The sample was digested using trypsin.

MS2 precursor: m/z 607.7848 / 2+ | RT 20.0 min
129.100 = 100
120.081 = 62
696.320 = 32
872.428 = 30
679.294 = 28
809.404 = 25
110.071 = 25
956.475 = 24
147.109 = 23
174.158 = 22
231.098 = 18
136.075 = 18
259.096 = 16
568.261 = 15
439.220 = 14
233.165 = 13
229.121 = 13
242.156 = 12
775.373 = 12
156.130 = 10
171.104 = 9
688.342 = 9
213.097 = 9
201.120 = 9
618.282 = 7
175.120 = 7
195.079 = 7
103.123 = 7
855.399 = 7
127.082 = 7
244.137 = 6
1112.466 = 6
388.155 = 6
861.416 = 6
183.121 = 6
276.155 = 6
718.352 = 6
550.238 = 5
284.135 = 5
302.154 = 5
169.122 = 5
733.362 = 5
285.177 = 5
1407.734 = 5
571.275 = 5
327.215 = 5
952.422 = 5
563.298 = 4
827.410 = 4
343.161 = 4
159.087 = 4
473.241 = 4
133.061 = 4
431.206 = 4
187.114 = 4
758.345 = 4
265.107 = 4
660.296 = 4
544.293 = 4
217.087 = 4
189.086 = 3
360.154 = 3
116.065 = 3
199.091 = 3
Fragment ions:
* 120.081 = immonium F
* 136.075 = immonium Y
* 231.098 = a2
* 259.096 = b2
* 276.155 = y2
* 439.220 = y3
* 568.261 = y4
* 679.294 = y5-17
* 696.320 = y5
* 809.404 = y6
* 956.475 = y7
Suggested sequence: EEFIQEYEK (confidence 99%)
Elemental formula: C55H79N11O20
Error: +3.9 ppm
Bond coverage: 6 of 8
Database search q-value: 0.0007